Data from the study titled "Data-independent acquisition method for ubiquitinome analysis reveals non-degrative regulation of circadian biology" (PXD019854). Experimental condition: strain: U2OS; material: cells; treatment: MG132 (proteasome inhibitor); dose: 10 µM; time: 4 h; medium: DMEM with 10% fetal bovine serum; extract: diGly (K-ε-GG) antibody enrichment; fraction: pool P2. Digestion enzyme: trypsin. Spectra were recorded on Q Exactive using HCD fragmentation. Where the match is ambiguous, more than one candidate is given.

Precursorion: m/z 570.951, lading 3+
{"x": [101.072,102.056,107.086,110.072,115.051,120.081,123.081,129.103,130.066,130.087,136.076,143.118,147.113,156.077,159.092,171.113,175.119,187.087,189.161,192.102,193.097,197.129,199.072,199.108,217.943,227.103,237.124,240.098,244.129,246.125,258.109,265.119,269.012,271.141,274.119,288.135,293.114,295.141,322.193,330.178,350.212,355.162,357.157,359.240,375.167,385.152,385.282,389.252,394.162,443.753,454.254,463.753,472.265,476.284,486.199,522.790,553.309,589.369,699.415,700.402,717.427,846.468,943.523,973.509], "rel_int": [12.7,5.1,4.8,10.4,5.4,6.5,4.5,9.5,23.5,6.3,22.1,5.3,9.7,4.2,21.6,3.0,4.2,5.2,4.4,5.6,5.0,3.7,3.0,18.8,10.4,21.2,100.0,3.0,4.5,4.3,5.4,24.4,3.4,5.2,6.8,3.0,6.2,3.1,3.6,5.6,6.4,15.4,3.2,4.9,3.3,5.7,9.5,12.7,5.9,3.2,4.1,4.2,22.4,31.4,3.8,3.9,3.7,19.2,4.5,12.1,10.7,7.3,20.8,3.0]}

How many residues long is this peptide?
The peptide has 13 residues.

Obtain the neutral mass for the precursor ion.
Mass (neutral) 1709.831 Da, computed as (m/z − 1.00728) × 3.

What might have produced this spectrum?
{"TYESWTPEQISK[+114.0429]K": "very high"}

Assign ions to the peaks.
y1 147.113, y2 389.252, y3 476.284, y4 589.369, y5 717.427, y6 846.468, y7 943.523, y7²⁺ 472.265, y8²⁺ 522.790, b2 265.119, b3 394.162, y1-H2O 129.103, y1-NH3 130.087, y5-H2O 699.415, y5-NH3 700.402, y5-H2O²⁺ 350.212, y7-NH3²⁺ 463.753, a2 237.124, int(TP-CO) 171.113, int(TP) 199.108, int(PE) 227.103, int(EQ-H2O) 240.098, int(SW-CO) 246.125, int(EQ) 258.109, int(SW) 274.119, int(WT) 288.135, int(YE) 293.114, int(SK[+114.0429]) 330.178, int(PEQ) 355.162, int(SWT-H2O) 357.157, int(SWT) 375.167, immonium Q 101.072, immonium E 102.056, immonium Y 136.076, immonium W 159.092

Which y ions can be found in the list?
y1, y2, y3, y4, y5, y6, y7 and y8.

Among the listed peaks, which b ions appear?
b2 and b3.

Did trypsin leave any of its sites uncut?
Zero.

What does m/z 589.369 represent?
m/z 589.369 is due to y4, that is, the last 4 residues (ISKK), charge 1+.